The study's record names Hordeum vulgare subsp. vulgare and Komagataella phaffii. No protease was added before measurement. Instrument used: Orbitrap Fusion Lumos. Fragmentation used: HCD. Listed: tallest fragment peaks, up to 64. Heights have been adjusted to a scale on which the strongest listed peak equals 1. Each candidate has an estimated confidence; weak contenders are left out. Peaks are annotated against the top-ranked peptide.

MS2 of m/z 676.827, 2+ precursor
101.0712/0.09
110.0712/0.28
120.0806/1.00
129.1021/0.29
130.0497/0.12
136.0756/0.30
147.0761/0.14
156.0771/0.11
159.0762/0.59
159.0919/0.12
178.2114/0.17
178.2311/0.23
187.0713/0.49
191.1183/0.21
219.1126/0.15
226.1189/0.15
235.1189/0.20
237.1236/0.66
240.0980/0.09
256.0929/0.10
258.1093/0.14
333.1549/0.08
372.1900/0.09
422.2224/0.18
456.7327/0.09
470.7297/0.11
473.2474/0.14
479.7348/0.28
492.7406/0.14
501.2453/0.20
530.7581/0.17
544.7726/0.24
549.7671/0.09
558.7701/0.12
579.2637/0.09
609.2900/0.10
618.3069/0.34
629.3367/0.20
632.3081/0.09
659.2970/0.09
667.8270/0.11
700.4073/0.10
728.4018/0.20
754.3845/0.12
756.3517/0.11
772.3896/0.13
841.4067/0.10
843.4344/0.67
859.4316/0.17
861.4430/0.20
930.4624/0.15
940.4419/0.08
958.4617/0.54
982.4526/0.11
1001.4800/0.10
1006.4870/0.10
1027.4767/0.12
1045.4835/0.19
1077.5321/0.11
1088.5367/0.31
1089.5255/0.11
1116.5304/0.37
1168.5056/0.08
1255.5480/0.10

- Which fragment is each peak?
  y2+ = 237.1236; b2+ = 187.0713; b3+ = 258.1093; b5+ = 501.2453; b6+ = 629.3367; b7+ = 728.4018; b8+ = 843.4344; b8++ = 422.2224; b9+ = 958.4617; b9++ = 479.7348; b10+ = 1045.4835; b11+ = 1116.5304; b11++ = 558.7701; b12++ = 632.3081; y2-H2O+ = 219.1126; y10-H2O+ = 1077.5321; b3-H2O+ = 240.0980; b9-H2O+ = 940.4419; b9-H2O++ = 470.7297; b10-H2O+ = 1027.4767; b11-H2O++ = 549.7671; a2+ = 159.0762; a5+ = 473.2474; a7+ = 700.4073; a9+ = 930.4624; a11+ = 1088.5367; prec-H2O++ = 667.8270; imm(F) = 120.0806

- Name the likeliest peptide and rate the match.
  {"DAASRKVDDSAFA": "very strong"}

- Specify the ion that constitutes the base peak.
  At m/z 120.0806 the ion is imm(F), which denotes the immonium ion of phenylalanine.

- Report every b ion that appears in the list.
  b2, b3, b5, b6, b7, b8, b9, b10, b11 and b12.

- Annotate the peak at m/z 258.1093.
  m/z 258.1093, ion b3+, the first 3 residues (DAA), charge 1+.

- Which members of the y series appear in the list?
  y2.